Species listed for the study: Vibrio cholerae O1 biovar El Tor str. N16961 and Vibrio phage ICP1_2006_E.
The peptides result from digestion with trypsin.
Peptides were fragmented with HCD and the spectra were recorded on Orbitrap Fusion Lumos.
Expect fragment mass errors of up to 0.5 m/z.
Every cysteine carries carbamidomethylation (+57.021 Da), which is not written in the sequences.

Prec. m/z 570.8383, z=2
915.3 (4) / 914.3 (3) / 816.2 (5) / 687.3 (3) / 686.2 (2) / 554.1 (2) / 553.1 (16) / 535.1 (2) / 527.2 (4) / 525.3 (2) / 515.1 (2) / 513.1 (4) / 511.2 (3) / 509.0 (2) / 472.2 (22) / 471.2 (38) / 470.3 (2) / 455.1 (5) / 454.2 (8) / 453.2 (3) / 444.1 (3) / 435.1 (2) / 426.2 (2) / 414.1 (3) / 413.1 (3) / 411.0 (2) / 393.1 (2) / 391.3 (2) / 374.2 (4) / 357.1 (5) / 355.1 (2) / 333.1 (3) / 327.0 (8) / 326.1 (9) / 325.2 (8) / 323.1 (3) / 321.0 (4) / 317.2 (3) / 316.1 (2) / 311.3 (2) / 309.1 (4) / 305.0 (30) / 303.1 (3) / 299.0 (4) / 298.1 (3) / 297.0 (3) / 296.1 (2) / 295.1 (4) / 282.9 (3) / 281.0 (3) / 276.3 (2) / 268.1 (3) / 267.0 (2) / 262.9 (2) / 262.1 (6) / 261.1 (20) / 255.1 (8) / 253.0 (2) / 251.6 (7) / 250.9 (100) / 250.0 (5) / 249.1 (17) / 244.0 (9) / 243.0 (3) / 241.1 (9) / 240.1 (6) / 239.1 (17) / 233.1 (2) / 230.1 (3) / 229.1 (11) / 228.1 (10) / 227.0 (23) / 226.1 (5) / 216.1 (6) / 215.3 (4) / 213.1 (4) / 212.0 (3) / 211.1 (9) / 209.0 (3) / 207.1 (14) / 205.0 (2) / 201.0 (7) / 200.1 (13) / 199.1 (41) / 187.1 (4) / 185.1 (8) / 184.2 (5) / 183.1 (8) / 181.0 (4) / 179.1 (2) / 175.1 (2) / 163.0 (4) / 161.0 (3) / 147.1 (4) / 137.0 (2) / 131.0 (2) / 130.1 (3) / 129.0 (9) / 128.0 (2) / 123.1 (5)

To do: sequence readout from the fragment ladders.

The precursor appears at m/z 570.8383 with charge 2+; its neutral mass is 1139.662 Da.

Series: y; read from: C-terminus; start: water plus a proton (19.018):
y1 147.1: +128.1 = K/Q
y2 261.1: +114.0 = N
y3 374.2: +113.1 = L/I
y4 471.2: +97.0 = P
y6 686.2: +215.0 = a gap that could be K/Q + S, or N + T
y8 914.3: +228.1 = a gap that could be D + L/I, or E + V, or M + P, or N + N
Whole peptide (MH+) minus the last y ion: 226.4 = a gap that could be E + P, or L/I + L/I

b series read N-terminus first; origin at a proton (1.007):
b2 227.0: +226.0 = a gap that could be E + P, or L/I + L/I
b3 326.1: +99.1 = V

Between the cleavages of b 326.1 and y 686.2, by the precursor mass: 129.4 = E

Sequence with mass gaps: (226.0 Da)VE(215.0 Da)PLN(K/Q). L stands for leucine or isoleucine, which have the same mass.

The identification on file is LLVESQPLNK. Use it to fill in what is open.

226.0: LL, 226.168 by calculation
215.0: SQ, 215.091 by calculation
Its calculated mass is 1139.655 Da, and the precursor gives 1139.662.

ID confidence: secure
Labelled peaks: 199.1 a2+; 471.2 y4+; 227.0 b2+; 261.1 y2+; 129.0 y1-H2O+; 244.0 y2-NH3+; 326.1 b3+; 357.1 y3-NH3+; 374.2 y3+; 147.1 y1+; 209.0 b2-H2O+; 243.0 y2-H2O+; 914.3 y8+; 453.2 y4-H2O+; 686.2 y6+